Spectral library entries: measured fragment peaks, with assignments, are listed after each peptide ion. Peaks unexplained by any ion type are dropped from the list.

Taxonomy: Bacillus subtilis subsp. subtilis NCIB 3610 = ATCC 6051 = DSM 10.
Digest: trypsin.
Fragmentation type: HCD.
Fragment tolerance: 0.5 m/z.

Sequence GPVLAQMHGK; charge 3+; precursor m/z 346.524
204.12	230	y2
226.18	91	a3
254.11	135	b3
336.40	220	y6²⁺
341.25	641	y3
367.25	35	b4
392.86	254	y7²⁺
437.15	172	b9-H2O²⁺
442.37	51	y8²⁺
472.20	385	y4
473.16	100	y4+i
600.19	258	y5
601.19	76	y5+i
671.18	999	y6
672.20	320	y6+i
784.27	205	y7
785.27	102	y7+i
How sure: firm, 99%

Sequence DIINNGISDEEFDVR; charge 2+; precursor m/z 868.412
201.12	610	a2
212.07	61	b2-NH3
229.13	567	b2
274.15	814	y2
342.24	174	b3
371.18	89	y3-H2O
372.11	119	y3-NH3
389.17	456	y3
610.21	144	b6-NH3
627.27	61	b6
794.52	319	y6
859.68	166	prec-H2O²⁺
909.26	133	y7
996.64	999	y8
1109.52	158	y9
1166.53	297	y10
1167.55	94	y10+i
How sure: firm, 99%